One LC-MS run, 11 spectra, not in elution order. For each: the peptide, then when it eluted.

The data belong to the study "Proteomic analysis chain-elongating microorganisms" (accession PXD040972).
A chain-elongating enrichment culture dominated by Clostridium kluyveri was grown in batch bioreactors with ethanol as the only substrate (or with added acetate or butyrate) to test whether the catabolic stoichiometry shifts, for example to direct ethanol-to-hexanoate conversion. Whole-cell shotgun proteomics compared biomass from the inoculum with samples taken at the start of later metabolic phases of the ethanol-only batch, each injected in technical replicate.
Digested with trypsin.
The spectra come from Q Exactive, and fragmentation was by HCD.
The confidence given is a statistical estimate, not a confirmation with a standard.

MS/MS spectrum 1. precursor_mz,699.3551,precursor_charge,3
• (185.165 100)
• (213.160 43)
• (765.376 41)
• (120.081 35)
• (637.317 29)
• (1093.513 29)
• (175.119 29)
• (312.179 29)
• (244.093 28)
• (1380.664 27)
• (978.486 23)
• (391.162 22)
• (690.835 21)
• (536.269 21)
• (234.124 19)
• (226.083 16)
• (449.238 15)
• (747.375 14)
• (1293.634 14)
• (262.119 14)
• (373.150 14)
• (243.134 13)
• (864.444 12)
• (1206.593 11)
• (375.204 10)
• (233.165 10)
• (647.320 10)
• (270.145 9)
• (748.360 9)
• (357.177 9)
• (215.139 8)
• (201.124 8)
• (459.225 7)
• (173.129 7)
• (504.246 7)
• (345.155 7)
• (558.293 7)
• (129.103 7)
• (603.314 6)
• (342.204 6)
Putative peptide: VLENFISSLDNVQTSHHR, 99%
Labelled peaks:
- y1, 175.119
- y2, 312.179
- y3, 449.238
- y4, 536.269
- y5, 637.317
- y6, 765.376
- y7, 864.444
- y8, 978.486
- y9, 1093.513
- y10, 1206.593
- y11, 1293.634
- y11++, 647.320
- y12, 1380.664
- y12++, 690.835
- y13++, 747.375
- b2, 213.160
- b3, 342.204
- b5, 603.314
- a2, 185.165
- internal IS-CO, 173.129
- internal IS, 201.124
- internal LE-CO, 215.139
- internal EN-H2O, 226.083
- internal NF-CO, 234.124
- internal LE, 243.134
- internal EN, 244.093
- internal NF, 262.119
- internal LEN, 357.177
- internal ENF-H2O, 373.150
- internal NFI, 375.204
- internal ENF, 391.162
- internal LENF, 504.246
- imm. F, 120.081
Eluted at 81.9 min

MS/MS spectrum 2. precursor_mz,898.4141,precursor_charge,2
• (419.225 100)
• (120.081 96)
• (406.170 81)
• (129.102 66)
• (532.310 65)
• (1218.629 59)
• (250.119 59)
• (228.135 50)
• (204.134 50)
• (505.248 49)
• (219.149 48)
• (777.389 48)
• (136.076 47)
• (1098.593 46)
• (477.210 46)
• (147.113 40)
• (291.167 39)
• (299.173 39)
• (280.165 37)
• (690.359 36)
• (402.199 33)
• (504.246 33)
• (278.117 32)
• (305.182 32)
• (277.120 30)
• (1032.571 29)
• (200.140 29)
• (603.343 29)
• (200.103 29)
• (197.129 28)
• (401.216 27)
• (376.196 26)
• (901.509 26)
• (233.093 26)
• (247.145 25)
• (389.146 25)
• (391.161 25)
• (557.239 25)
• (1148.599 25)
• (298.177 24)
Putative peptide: VFDC[Carbamidomethyl]EEDALNAINTGK, 99%
Labelled peaks:
- y1, 147.113
- y2, 204.134
- y3, 305.182
- y4, 419.225
- y5, 532.310
- y6, 603.343
- y9, 901.509
- b2, 247.145
- y1-H2O, 129.102
- y4-H2O, 401.216
- y4-NH3, 402.199
- a2, 219.149
- internal ALN, 299.173
- imm. F, 120.081
Eluted at 88.0 min

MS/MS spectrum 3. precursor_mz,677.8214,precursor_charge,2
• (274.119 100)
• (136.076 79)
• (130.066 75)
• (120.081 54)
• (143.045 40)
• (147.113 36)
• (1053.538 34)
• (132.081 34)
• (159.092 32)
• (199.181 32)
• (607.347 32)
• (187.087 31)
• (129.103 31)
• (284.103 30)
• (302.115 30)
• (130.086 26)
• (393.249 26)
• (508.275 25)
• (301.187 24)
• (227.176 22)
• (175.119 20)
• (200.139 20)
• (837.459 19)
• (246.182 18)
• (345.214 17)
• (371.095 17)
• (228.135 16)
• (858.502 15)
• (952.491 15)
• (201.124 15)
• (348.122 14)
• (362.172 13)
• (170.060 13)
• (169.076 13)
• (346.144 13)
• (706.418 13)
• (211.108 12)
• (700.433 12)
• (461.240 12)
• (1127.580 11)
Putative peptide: DWTDMVVDFVK, 99%
Labelled peaks:
- y1, 147.113
- y2, 246.182
- y3, 393.249
- y4, 508.275
- y5, 607.347
- y6, 706.418
- y7, 837.459
- y8, 952.491
- y9, 1053.538
- b2, 302.115
- y1-H2O, 129.103
- y1-NH3, 130.086
- b2-H2O, 284.103
- a2, 274.119
- internal DMV, 346.144
- internal TDM, 348.122
- internal VDF, 362.172
- internal VVDF, 461.240
- imm. F, 120.081
- imm. W, 159.092
Eluted at 121.5 min

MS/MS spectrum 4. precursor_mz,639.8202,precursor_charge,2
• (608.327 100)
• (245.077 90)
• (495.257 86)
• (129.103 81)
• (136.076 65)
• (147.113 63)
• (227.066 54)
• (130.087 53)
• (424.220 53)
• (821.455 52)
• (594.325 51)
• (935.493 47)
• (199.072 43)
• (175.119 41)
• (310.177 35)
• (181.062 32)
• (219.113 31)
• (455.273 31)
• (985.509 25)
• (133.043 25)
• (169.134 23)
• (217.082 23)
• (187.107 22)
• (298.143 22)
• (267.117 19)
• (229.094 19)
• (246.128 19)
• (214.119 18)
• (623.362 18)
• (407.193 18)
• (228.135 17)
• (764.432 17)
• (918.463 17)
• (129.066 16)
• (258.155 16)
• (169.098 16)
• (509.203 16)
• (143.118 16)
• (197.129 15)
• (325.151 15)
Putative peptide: EDVNGGLVANYK, 99%
Labelled peaks:
- y1, 147.113
- y2, 310.177
- y3, 424.220
- y4, 495.257
- y5, 594.325
- y7, 764.432
- y8, 821.455
- y9, 935.493
- b2, 245.077
- y1-H2O, 129.103
- y1-NH3, 130.087
- y3-NH3, 407.193
- y9-NH3, 918.463
- b2-H2O, 227.066
- a2, 217.082
- internal VN, 214.119
- internal GGL, 228.135
- internal NGG, 229.094
- imm. Y, 136.076
Eluted at 45.6 min

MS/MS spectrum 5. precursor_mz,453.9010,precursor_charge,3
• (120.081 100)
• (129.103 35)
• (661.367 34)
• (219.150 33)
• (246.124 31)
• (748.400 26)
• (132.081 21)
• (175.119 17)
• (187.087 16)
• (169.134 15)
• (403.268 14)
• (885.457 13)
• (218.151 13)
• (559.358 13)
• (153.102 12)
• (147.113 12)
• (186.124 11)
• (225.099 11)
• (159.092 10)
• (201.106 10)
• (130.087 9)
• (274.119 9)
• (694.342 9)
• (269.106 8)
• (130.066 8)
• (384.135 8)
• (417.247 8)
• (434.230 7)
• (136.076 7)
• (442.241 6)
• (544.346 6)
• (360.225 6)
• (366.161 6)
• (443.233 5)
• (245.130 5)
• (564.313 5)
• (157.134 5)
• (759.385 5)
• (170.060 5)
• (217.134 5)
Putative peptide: VFPMHSPFIER, 99%
Labelled peaks:
- y1, 175.119
- y3, 417.247
- y4, 564.313
- y5, 661.367
- y6, 748.400
- y7, 885.457
- y7++, 443.233
- y7-H2O++, 434.230
- a2, 219.150
- internal FP-CO, 217.134
- internal HS, 225.099
- internal FP, 245.130
- internal MH, 269.106
- internal PMH, 366.161
- imm. F, 120.081
Eluted at 70.1 min

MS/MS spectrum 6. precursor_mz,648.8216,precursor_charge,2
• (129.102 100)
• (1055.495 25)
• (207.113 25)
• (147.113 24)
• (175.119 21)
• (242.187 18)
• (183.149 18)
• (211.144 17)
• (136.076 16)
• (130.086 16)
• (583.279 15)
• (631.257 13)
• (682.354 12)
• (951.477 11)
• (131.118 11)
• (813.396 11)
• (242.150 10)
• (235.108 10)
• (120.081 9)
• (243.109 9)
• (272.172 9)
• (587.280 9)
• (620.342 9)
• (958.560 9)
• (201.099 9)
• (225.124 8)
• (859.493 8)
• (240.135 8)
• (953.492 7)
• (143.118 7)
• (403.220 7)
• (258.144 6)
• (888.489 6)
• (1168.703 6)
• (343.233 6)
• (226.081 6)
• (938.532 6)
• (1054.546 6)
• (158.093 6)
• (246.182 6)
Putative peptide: IQNQMVSYTGR, 99%
Labelled peaks:
- y1, 175.119
- y5, 583.279
- y6, 682.354
- y7, 813.396
- y9, 1055.495
- b2, 242.150
- y1-NH3, 158.093
- b2-NH3, 225.124
- imm. Y, 136.076
Eluted at 39.4 min

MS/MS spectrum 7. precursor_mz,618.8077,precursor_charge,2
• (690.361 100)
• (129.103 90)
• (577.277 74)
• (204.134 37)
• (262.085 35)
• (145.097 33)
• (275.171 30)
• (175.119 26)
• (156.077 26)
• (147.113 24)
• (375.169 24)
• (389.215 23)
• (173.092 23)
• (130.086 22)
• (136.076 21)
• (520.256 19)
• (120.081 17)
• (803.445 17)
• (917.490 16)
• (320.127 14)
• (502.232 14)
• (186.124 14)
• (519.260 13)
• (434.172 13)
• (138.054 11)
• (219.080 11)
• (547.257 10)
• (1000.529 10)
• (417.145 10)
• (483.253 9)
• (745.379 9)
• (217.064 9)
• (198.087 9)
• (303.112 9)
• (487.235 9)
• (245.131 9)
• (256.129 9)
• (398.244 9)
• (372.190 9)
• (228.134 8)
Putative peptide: TAM[Oxidation]NILGMNAGK, 99%
Labelled peaks:
- y1, 147.113
- y2, 204.134
- y3, 275.171
- y4, 389.215
- y5, 520.256
- y6, 577.277
- y7, 690.361
- y8, 803.445
- y9, 917.490
- b2, 173.092
- b3, 320.127
- b4, 434.172
- b5, 547.257
- y1-H2O, 129.103
- y1-NH3, 130.086
- y2-H2O, 186.124
- y4-NH3, 372.190
- y10-CH4SO, 1000.529
- b3-CH4SO, 256.129
- b4-NH3, 417.145
- b5-CH4SO, 483.253
- a2, 145.097
- a5, 519.260
- internal AM[Oxidation], 219.080
- internal NI, 228.134
- internal M[Oxidation]N, 262.085
- internal GMN, 303.112
- internal M[Oxidation]NI, 375.169
Eluted at 45.3 min

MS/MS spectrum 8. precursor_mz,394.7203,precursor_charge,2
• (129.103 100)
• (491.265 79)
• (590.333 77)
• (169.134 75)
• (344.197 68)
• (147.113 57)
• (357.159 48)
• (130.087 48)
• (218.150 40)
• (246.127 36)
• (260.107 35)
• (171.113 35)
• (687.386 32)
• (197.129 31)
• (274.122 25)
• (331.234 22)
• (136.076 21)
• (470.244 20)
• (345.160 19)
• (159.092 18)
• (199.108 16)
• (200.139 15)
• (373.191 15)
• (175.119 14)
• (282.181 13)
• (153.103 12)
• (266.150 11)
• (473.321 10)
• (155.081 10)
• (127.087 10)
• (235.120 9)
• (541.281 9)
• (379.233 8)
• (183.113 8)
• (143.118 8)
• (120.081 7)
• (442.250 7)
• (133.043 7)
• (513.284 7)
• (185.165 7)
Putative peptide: TPVC[Carbamidomethyl]IAK, 99%
Labelled peaks:
- y1, 147.113
- y2, 218.150
- y3, 331.234
- y4, 491.265
- y5, 590.333
- y6, 687.386
- y6++, 344.197
- b2, 199.108
- y1-H2O, 129.103
- y1-NH3, 130.087
- y2-H2O, 200.139
- a2, 171.113
- internal PV-CO, 169.134
- internal PV, 197.129
- internal C[Carbamidomethyl]I-CO, 246.127
- internal VC[Carbamidomethyl], 260.107
- internal C[Carbamidomethyl]I, 274.122
- internal C[Carbamidomethyl]IA, 345.160
- internal PVC[Carbamidomethyl], 357.159
- internal VC[Carbamidomethyl]I, 373.191
- internal PVC[Carbamidomethyl]I, 470.244
- internal PVC[Carbamidomethyl]IA, 541.281
- imm. C(cam), 133.043
Eluted at 12.6 min

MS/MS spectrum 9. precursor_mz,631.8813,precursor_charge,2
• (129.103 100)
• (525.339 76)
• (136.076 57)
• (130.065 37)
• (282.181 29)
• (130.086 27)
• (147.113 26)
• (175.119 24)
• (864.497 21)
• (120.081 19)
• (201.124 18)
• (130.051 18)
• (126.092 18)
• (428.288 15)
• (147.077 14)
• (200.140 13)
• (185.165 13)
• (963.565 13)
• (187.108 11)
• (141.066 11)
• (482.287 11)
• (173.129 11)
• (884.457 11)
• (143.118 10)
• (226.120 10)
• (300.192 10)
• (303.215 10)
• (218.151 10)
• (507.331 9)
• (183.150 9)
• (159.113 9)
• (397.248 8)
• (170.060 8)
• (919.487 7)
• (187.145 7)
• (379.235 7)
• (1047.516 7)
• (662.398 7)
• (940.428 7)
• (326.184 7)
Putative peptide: VSLVTTHPPLAK, 90%
Labelled peaks:
- y1, 147.113
- y2, 218.151
- y4, 428.288
- y5, 525.339
- y6, 662.398
- y8, 864.497
- y9, 963.565
- y9++, 482.287
- b2, 187.108
- b3, 300.192
- y1-H2O, 129.103
- y1-NH3, 130.086
- y2-H2O, 200.140
- y2-NH3, 201.124
- b3-H2O, 282.181
- a2, 159.113
- internal PPLA, 379.235
Eluted at 41.7 min

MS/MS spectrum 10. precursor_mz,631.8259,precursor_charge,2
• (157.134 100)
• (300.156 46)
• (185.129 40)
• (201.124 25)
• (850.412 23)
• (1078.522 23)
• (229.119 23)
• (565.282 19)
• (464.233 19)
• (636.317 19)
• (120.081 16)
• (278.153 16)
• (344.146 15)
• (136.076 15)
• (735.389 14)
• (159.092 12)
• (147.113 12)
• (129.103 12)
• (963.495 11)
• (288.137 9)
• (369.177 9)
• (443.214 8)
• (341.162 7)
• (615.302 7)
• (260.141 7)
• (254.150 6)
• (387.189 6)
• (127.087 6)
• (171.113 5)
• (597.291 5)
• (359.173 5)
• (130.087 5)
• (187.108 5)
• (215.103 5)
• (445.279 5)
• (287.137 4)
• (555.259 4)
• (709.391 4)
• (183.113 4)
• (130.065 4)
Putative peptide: ALDLDVATWMK, 99%
Labelled peaks:
- y1, 147.113
- y2, 278.153
- y3, 464.233
- y4, 565.282
- y5, 636.317
- y6, 735.389
- y7, 850.412
- y8, 963.495
- y9, 1078.522
- b2, 185.129
- b3, 300.156
- y1-H2O, 129.103
- y1-NH3, 130.087
- y2-H2O, 260.141
- a2, 157.134
- internal VA, 171.113
- internal DV-CO, 187.108
- internal LD-CO, 201.124
- internal DV, 215.103
- internal LD, 229.119
- internal TW, 288.137
- internal ATW-H2O, 341.162
- internal DLD, 344.146
- internal ATW, 359.173
- internal DVAT, 387.189
- internal DLDV, 443.214
- imm. W, 159.092
Eluted at 106.7 min

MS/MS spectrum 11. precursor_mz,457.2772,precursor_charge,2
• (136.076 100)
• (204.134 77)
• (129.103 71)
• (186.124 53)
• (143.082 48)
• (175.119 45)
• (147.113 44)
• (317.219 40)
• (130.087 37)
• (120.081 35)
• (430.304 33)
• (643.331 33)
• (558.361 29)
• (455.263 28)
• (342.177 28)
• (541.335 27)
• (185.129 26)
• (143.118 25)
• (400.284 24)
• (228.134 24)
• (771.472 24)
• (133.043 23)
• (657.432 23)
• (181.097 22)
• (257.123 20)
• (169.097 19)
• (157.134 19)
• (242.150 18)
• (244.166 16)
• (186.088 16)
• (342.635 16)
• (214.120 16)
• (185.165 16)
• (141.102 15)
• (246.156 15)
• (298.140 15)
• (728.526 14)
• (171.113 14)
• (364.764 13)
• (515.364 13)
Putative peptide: AANVQLIGK, 99%
Labelled peaks:
- y1, 147.113
- y2, 204.134
- y3, 317.219
- y4, 430.304
- y5, 558.361
- y6, 657.432
- y7, 771.472
- b2, 143.082
- b3, 257.123
- y1-H2O, 129.103
- y1-NH3, 130.087
- y2-H2O, 186.124
- y5-NH3, 541.335
- internal NVQ, 342.177
- internal NVQL, 455.263
Eluted at 30.5 min